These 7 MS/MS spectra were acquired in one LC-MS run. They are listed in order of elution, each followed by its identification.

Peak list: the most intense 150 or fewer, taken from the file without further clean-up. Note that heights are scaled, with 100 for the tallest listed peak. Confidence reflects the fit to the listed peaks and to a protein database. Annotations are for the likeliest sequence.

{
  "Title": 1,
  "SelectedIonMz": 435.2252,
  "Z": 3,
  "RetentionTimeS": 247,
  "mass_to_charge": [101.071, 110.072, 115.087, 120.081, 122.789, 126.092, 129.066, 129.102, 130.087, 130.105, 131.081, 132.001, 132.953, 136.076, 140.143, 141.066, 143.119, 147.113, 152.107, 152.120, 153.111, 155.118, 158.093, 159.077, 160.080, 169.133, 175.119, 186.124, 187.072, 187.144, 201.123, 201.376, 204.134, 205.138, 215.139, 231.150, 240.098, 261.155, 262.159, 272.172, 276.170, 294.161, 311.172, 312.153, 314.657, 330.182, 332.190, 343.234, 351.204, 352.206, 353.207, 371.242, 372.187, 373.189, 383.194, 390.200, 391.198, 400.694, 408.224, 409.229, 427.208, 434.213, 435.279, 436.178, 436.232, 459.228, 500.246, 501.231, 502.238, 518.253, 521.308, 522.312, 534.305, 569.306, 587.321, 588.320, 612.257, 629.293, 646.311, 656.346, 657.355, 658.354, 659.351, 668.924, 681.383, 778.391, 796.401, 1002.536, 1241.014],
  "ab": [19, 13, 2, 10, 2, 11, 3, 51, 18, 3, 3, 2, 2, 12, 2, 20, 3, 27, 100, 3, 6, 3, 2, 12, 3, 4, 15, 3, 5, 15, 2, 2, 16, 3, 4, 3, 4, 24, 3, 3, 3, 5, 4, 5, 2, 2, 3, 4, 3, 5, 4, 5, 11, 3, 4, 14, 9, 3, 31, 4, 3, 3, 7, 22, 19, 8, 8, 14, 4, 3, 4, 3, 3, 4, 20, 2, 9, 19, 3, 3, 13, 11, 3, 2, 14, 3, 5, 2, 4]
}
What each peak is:
| m/z | ion |
|---|---|
| 147.11 | y1 +K |
| 204.13 | y2 +G |
| 261.16 | y3 +G |
| 131.08 | y3^2 |
| 390.20 | y4 +E |
| 518.25 | y5 +Q |
| 646.31 | y6 +Q |
| 276.17 | b2 +KF |
| 391.20 | b3 +D |
| 587.32 | b4 +K[+68.0262] |
| 294.16 | b4^2 |
| 129.10 | y1-18 |
| 130.09 | y1-17 |
| 186.12 | y2-18 |
| 372.19 | y4-18 |
| 500.25 | y5-18 |
| 501.23 | y5-17 |
| 629.29 | y6-17 |
| 314.66 | y6-18^2 |
| 569.31 | b4-18 |
| 383.19 | int. DK[+68.0262]A |
| 101.07 | imm. Q |
| 120.08 | imm. F |
| 130.11 | y1-18+i |
| 205.14 | y2+i |
| 262.16 | y3+i |
| 373.19 | y4-18+i |
| 502.24 | y5-17+i |
| 588.32 | b4+i |
First choice: KFDK[+68.0262]AQQEGGK
Confidence: 99%
Competing matches: nothing close
Mods: crotonylation on K4; Formula: C57H90N16O19; Bonds covered: 9 of 10

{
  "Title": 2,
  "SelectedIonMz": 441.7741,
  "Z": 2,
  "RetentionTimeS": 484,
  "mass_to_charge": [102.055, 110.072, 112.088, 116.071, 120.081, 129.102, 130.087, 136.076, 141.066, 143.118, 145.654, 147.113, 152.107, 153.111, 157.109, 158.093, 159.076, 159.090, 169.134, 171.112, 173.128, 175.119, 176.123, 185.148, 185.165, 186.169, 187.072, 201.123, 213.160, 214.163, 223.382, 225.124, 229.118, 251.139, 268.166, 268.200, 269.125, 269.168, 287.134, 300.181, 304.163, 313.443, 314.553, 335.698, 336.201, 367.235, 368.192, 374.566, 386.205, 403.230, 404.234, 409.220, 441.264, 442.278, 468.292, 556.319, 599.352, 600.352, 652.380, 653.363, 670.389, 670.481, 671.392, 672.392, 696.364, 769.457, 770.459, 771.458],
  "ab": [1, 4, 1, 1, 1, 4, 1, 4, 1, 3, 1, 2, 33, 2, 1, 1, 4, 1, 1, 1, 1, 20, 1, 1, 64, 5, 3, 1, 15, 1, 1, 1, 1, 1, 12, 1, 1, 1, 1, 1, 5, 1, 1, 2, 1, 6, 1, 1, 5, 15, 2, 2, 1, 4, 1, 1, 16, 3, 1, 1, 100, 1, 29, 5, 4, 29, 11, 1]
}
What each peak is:
| m/z | ion |
|---|---|
| 175.12 | y1 +R |
| 304.16 | y2 +E |
| 403.23 | y3 +V |
| 599.35 | y4 +K[+68.0262] |
| 300.18 | y4^2 |
| 670.39 | y5 +A |
| 335.70 | y5^2 |
| 769.46 | y6 +V |
| 213.16 | b2 +IV |
| 157.11 | y1-18 |
| 158.09 | y1-17 |
| 287.13 | y2-17 |
| 386.21 | y3-17 |
| 652.38 | y5-18 |
| 653.36 | y5-17 |
| 185.17 | a2 |
| 143.12 | int. VA-28 |
| 171.11 | int. VA |
| 201.12 | int. VE-28 |
| 229.12 | int. VE |
| 268.17 | int. AK[+68.0262] |
| 367.24 | int. VAK[+68.0262] |
| 102.06 | imm. E |
| 112.09 | imm. R-17 |
| 176.12 | y1+i |
| 186.17 | a2+i |
| 214.16 | b2+i |
| 269.17 | int. AK[+68.0262]+i |
| 336.20 | y5^2+i |
| 404.23 | y3+i |
| 600.35 | y4+i |
| 671.39 | y5+i |
| 672.39 | y5+2i |
| 770.46 | y6+i |
| 771.46 | y6+2i |
First choice: IVAK[+68.0262]VER
Confidence: 99%
Competing matches: nothing close
Mods: crotonylation on K4; Formula: C40H71N11O11; Bonds covered: 6 of 6

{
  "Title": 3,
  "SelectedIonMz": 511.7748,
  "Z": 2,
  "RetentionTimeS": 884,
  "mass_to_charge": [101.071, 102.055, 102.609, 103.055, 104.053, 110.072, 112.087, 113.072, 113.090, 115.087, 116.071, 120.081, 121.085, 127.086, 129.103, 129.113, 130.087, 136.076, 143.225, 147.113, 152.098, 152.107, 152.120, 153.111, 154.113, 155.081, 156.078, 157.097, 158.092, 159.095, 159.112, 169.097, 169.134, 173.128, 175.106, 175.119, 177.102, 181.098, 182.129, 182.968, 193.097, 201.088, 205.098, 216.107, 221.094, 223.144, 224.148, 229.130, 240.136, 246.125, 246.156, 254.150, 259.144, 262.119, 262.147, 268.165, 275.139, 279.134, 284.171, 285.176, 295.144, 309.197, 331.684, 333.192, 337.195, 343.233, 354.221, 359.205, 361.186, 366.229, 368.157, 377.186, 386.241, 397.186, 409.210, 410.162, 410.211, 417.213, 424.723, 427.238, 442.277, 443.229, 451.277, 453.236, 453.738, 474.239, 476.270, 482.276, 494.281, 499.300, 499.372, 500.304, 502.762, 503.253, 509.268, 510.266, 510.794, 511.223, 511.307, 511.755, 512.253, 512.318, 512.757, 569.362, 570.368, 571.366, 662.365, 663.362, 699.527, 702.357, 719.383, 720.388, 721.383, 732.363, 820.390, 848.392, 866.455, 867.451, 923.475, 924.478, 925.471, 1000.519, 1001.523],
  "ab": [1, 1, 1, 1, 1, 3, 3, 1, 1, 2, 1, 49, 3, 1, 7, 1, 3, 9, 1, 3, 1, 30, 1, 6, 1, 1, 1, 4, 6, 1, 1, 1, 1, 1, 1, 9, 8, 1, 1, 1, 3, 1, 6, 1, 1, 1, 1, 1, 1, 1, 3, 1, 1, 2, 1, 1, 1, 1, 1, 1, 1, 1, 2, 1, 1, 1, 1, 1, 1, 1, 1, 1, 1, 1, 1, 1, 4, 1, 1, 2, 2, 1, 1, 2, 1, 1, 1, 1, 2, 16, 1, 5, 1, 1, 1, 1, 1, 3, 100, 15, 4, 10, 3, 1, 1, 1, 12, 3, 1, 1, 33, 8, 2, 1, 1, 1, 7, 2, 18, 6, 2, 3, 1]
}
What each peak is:
| m/z | ion |
|---|---|
| 175.12 | y1 +R |
| 246.16 | y2 +A |
| 442.28 | y3 +K[+68.0262] |
| 499.30 | y4 +G |
| 662.37 | y5 +Y |
| 331.68 | y5^2 |
| 719.38 | y6 +G |
| 866.46 | y7 +F |
| 923.48 | y8 +G |
| 157.10 | b2 +VG |
| 361.19 | b4 +FG |
| 424.72 | b8^2 |
| 158.09 | y1-17 |
| 229.13 | y2-17 |
| 482.28 | y4-17 |
| 702.36 | y6-17 |
| 129.10 | a2 |
| 333.19 | a4 |
| 177.10 | int. GF-28 |
| 193.10 | int. GY-28 |
| 205.10 | int. GF |
| 221.09 | int. GY |
| 254.15 | int. GK[+68.0262] |
| 262.12 | int. GFG |
| 268.17 | int. K[+68.0262]A |
| 417.21 | int. YGK[+68.0262] |
| 474.24 | int. GYGK[+68.0262] |
| 112.09 | imm. R-17 |
| 120.08 | imm. F |
| 129.11 | imm. R |
| 136.08 | imm. Y |
| 113.09 | imm. R-17+i |
| 121.09 | imm. F+i |
| 159.10 | y1-17+i |
| 500.30 | y4+i |
| 663.36 | y5+i |
| 720.39 | y6+i |
| 867.45 | y7+i |
| 924.48 | y8+i |
First choice: VGFGYGK[+68.0262]AR
Confidence: 99%
Competing matches: nothing close
Mods: crotonylation on K7; Formula: C48H71N13O12; Bonds covered: 8 of 8

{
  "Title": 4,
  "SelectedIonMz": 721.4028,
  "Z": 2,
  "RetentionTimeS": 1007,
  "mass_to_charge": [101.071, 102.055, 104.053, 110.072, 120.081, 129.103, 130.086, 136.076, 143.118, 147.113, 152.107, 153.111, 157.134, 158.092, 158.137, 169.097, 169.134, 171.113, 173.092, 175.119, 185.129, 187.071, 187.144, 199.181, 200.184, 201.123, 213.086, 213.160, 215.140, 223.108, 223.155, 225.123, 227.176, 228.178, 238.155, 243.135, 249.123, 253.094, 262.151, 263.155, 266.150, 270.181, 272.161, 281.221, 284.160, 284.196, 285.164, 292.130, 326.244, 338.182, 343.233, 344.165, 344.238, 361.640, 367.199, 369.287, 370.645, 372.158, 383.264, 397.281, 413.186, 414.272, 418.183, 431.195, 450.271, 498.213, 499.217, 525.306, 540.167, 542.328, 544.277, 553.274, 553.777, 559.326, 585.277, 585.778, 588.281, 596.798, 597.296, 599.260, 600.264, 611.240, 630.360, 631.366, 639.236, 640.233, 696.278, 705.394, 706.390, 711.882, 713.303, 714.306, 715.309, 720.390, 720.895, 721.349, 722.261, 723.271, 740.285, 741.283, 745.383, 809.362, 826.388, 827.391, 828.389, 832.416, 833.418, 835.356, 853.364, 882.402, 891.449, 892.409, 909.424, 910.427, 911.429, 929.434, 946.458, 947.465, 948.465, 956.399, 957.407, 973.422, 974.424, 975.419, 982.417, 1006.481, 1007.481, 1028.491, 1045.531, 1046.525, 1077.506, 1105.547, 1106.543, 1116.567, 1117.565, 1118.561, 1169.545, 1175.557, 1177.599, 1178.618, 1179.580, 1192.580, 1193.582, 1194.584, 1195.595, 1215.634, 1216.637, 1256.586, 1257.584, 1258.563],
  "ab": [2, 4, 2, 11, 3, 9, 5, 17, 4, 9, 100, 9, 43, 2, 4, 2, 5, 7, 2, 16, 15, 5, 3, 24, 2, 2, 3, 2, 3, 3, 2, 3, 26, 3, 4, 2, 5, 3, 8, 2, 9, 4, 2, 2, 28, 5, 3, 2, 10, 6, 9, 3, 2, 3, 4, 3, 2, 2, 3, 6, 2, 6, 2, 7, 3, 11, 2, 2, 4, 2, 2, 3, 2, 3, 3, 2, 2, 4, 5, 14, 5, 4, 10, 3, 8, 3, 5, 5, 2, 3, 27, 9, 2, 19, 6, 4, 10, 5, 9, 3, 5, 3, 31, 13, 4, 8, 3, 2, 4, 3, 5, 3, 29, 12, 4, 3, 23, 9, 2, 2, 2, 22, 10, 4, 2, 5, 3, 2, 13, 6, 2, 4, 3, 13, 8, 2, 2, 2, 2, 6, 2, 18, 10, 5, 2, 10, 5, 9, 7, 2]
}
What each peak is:
| m/z | ion |
|---|---|
| 175.12 | y1 +R |
| 559.33 | y4 +STK[+68.0262] |
| 630.36 | y5 +A |
| 745.38 | y6 +D |
| 832.42 | y7 +S |
| 946.46 | y8 +N |
| 1045.53 | y9 +V |
| 1116.57 | y10 +A |
| 1215.63 | y11 +V |
| 227.18 | b2 +LI |
| 326.24 | b3 +V |
| 397.28 | b4 +A |
| 158.09 | y1-17 |
| 929.43 | y8-17 |
| 1028.49 | y9-17 |
| 199.18 | a2 |
| 369.29 | a4 |
| 270.18 | int. VAV |
| 284.20 | int. IVA |
| 383.26 | int. IVAV |
| 200.18 | a2+i |
| 228.18 | b2+i |
| 631.37 | y5+i |
| 833.42 | y7+i |
| 947.47 | y8+i |
| 948.47 | y8+2i |
| 1046.53 | y9+i |
| 1117.57 | y10+i |
| 1118.56 | y10+2i |
| 1216.64 | y11+i |
First choice: LIVAVNSDASTK[+68.0262]R
Confidence: 99%
Competing matches: nothing close
Mods: crotonylation on K12; Formula: C62H108N18O21; Bonds covered: 9 of 12

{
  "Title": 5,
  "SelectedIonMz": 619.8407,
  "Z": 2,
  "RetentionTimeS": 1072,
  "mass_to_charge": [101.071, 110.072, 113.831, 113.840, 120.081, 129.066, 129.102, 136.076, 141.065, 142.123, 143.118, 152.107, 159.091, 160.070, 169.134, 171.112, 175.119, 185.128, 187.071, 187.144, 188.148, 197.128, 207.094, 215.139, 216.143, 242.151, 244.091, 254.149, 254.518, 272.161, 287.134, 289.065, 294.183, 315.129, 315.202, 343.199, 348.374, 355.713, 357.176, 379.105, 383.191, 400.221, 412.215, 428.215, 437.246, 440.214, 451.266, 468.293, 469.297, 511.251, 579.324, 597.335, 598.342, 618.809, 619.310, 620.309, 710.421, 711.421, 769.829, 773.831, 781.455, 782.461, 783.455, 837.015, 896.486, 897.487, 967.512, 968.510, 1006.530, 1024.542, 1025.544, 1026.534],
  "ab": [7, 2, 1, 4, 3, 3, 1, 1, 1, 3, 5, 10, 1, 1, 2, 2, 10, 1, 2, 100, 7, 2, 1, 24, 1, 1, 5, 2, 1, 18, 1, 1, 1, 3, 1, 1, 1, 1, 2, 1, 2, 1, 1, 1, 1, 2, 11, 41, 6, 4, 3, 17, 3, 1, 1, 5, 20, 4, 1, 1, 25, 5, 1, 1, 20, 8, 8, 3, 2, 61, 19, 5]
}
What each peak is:
| m/z | ion |
|---|---|
| 175.12 | y1 +R |
| 468.29 | y3 +PK[+68.0262] |
| 597.34 | y4 +E |
| 710.42 | y5 +L |
| 355.71 | y5^2 |
| 781.46 | y6 +A |
| 896.49 | y7 +D |
| 967.51 | y8 +A |
| 1024.54 | y9 +G |
| 215.14 | b2 +TL |
| 272.16 | b3 +G |
| 343.20 | b4 +A |
| 451.27 | y3-17 |
| 579.32 | y4-18 |
| 1006.53 | y9-18 |
| 197.13 | b2-18 |
| 254.15 | b3-18 |
| 440.21 | b5-18 |
| 511.25 | b6-18 |
| 187.14 | a2 |
| 315.20 | a4 |
| 101.07 | int. GA-28 |
| 129.07 | int. GA |
| 143.12 | int. LG-28 |
| 171.11 | int. LG |
| 185.13 | int. AL |
| 187.07 | int. AD |
| 242.15 | int. LGA |
| 244.09 | int. GAD |
| 294.18 | int. PK[+68.0262] |
| 315.13 | int. GADA |
| 357.18 | int. LGAD |
| 188.15 | a2+i |
| 216.14 | b2+i |
| 469.30 | y3+i |
| 598.34 | y4+i |
| 711.42 | y5+i |
| 782.46 | y6+i |
| 897.49 | y7+i |
| 968.51 | y8+i |
| 1025.54 | y9+i |
First choice: TLGADALEPK[+68.0262]R
Confidence: 99%
Competing matches: nothing close
Mods: crotonylation on K10; Formula: C54H91N15O18; Bonds covered: 8 of 10

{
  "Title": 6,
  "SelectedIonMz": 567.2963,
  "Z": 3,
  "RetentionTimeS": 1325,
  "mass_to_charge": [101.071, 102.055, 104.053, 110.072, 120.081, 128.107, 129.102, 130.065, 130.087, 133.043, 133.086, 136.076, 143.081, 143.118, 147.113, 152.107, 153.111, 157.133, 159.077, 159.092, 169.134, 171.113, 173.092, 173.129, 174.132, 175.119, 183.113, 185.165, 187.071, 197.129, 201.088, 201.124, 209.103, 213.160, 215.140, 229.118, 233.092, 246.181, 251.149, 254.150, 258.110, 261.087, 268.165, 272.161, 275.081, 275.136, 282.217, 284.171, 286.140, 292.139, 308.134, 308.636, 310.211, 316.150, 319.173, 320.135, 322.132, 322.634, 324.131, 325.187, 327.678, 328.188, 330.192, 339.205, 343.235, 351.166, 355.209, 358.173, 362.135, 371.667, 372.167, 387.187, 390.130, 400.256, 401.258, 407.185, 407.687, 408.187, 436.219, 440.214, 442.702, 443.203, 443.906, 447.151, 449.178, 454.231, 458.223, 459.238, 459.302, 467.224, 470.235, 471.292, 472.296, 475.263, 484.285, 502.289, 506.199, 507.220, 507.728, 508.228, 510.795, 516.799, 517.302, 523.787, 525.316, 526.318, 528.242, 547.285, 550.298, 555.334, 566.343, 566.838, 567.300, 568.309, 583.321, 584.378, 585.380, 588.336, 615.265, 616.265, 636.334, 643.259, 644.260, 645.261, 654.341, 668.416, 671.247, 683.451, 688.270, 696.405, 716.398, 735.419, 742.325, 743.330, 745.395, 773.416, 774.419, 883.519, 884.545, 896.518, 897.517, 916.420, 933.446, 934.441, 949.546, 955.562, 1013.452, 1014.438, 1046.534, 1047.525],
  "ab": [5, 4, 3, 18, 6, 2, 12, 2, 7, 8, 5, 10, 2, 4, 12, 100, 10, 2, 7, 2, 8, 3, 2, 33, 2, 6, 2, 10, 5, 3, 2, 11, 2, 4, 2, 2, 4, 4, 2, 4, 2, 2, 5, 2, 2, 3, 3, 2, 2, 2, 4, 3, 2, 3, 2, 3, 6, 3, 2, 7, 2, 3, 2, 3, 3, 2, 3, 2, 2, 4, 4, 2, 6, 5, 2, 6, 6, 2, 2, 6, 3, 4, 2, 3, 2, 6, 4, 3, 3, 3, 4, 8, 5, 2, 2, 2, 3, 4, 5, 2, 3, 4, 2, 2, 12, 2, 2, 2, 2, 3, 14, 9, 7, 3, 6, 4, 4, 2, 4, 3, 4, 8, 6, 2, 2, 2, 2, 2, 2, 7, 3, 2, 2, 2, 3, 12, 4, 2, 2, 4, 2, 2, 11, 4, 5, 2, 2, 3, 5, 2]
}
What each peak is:
| m/z | ion |
|---|---|
| 147.11 | y1 +K |
| 246.18 | y2 +V |
| 173.13 | y3^2 +V |
| 588.34 | y5 +EN |
| 330.19 | y6^2 +A |
| 716.40 | y7 +G |
| 773.42 | y8 +G |
| 933.45 | y9 +C[+57.0215] |
| 467.22 | y9^2 |
| 1046.53 | y10 +I |
| 201.12 | b2 +TV |
| 316.15 | b3 +D |
| 387.19 | b4 +A |
| 458.22 | b5 +A |
| 654.34 | b6 +K[+68.0262] |
| 327.68 | b6^2 |
| 129.10 | y1-18 |
| 130.09 | y1-17 |
| 916.42 | y9-17 |
| 183.11 | b2-18 |
| 440.21 | b5-18 |
| 636.33 | b6-18 |
| 258.11 | int. DAA |
| 275.08 | int. C[+57.0215]GG |
| 286.14 | int. VDA |
| 339.21 | int. AAK[+68.0262] |
| 454.23 | int. DAAK[+68.0262] |
| 102.06 | imm. E |
| 133.04 | imm. C(cam) |
| 774.42 | y8+i |
| 934.44 | y9+i |
First choice: TVDAAK[+68.0262]IC[+57.0215]GGAENVVK
Confidence: 99%
Competing matches: nothing close
Mods: crotonylation on K6 and carbamidomethylation on C8; Formula: C72H122N20O25S; Bonds covered: 13 of 15

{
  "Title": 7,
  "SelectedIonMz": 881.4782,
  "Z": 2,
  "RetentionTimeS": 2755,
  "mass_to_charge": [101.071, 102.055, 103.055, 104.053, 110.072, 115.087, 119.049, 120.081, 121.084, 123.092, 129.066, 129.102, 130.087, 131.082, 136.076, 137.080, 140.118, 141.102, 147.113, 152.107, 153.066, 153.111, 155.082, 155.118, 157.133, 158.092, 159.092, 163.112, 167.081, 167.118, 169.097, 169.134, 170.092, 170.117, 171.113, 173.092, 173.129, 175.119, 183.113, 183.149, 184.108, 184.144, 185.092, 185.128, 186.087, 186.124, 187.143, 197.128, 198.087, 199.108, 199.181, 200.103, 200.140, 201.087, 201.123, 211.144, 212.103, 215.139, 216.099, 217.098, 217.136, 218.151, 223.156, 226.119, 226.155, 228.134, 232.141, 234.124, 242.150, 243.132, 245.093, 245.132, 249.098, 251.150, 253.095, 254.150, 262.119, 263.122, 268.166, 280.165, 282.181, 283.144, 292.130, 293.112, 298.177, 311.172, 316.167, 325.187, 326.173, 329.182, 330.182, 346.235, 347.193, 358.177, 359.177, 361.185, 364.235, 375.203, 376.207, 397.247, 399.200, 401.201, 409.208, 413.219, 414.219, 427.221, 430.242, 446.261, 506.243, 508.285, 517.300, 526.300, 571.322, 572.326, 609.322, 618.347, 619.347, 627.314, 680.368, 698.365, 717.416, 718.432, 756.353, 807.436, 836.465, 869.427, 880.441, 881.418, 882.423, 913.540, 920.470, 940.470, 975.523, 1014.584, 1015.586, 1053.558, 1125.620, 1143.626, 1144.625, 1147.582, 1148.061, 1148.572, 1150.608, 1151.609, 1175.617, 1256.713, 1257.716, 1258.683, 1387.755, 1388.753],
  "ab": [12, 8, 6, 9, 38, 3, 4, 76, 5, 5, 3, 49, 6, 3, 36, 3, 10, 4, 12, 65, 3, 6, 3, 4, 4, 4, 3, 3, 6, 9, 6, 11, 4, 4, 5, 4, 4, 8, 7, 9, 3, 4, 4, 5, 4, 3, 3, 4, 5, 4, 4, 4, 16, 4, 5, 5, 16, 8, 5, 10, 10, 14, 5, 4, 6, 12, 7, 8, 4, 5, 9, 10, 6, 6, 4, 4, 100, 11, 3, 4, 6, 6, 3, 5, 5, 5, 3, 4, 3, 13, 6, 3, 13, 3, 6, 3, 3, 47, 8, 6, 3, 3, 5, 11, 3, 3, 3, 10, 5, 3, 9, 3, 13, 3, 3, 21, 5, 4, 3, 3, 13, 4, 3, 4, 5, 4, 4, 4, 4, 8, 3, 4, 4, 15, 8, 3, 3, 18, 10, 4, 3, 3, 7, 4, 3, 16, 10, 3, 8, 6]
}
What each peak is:
| m/z | ion |
|---|---|
| 147.11 | y1 +K |
| 218.15 | y2 +A |
| 347.19 | y3 +E |
| 446.26 | y4 +V |
| 517.30 | y5 +A |
| 618.35 | y6 +T |
| 717.42 | y7 +V |
| 913.54 | y8 +K[+68.0262] |
| 1014.58 | y9 +T |
| 1143.63 | y10 +E |
| 1256.71 | y11 +L |
| 1387.76 | y12 +M |
| 262.12 | b2 +FN |
| 375.20 | b3 +L |
| 506.24 | b4 +M |
| 129.10 | y1-18 |
| 130.09 | y1-17 |
| 200.14 | y2-18 |
| 201.12 | y2-17 |
| 329.18 | y3-18 |
| 1125.62 | y10-18 |
| 245.09 | b2-17 |
| 358.18 | b3-17 |
| 234.12 | a2 |
| 155.08 | int. TA-18 |
| 171.11 | int. AV |
| 173.09 | int. TA |
| 201.09 | int. EA |
| 215.14 | int. LE-28 |
| 217.14 | int. LM-28 |
| 228.13 | int. NL |
| 243.13 | int. LE |
| 245.13 | int. LM |
| 280.17 | int. TK[+68.0262]-18 |
| 298.18 | int. TK[+68.0262] |
| 359.18 | int. NLM |
| 397.25 | int. TK[+68.0262]V |
| 401.20 | int. TAVE |
| 409.21 | int. ETK[+68.0262]-18 |
| 427.22 | int. ETK[+68.0262] |
| 102.06 | imm. E |
| 104.05 | imm. M |
| 120.08 | imm. F |
| 121.08 | imm. F+i |
| 263.12 | b2+i |
| 330.18 | y3-18+i |
| 376.21 | b3+i |
| 619.35 | y6+i |
| 1015.59 | y9+i |
| 1144.63 | y10+i |
| 1257.72 | y11+i |
| 1388.75 | y12+i |
First choice: FNLMLETK[+68.0262]VTAVEAK
Confidence: 99%
Competing matches: nothing close
Mods: crotonylation on K8; Formula: C80H132N18O24S; Bonds covered: 13 of 14

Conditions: Source species: Escherichia coli. Recorded for this sample: material: whole-cell protein; genotype: wild type; extract: crotonyl-lysine peptide enrichment. The protein sample was treated with trypsin for digestion. Precursors were fragmented using HCD; instrument: Q Exactive.